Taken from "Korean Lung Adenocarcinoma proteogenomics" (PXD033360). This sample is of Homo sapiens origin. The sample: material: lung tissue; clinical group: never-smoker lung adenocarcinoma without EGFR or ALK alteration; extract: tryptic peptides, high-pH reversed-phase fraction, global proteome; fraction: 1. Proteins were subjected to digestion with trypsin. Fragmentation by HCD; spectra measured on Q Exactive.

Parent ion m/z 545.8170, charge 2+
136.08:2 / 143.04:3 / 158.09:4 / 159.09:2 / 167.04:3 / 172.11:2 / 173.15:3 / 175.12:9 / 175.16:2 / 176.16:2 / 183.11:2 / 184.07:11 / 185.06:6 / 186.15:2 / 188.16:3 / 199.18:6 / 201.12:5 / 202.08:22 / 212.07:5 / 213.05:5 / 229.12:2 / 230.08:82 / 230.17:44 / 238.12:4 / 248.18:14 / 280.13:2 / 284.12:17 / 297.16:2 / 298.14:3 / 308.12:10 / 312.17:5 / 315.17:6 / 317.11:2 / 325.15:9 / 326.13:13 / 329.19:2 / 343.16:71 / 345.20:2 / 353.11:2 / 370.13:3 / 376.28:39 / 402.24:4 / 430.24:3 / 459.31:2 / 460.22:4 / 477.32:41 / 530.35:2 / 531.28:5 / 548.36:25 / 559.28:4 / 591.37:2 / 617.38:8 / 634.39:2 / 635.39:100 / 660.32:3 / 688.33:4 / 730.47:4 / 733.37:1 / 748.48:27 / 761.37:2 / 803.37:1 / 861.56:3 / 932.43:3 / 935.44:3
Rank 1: NDLISATK(+229.16)
Reliability: favoured
Could also be: NDLLSATK(+229.16) (outside chance)
Measured neutral mass: 1089.619 Da
Marked peaks (top candidate): [(183.11, "int(IS-H2O)"), (201.12, "int(IS)"), (202.08, "a2"), (212.07, "b2-H2O"), (213.05, "b2-NH3"), (229.12, "int(DL)"), (230.08, "b2"), (230.17, "whole tag"), (315.17, "a3"), (325.15, "b3-H2O"), (326.13, "b3-NH3"), (343.16, "b3"), (376.28, "y1"), (459.31, "y2-H2O"), (477.32, "y2"), (530.35, "y3-H2O"), (548.36, "y3"), (617.38, "y4-H2O"), (635.39, "y4"), (730.47, "y5-H2O"), (748.48, "y5"), (861.56, "y6")]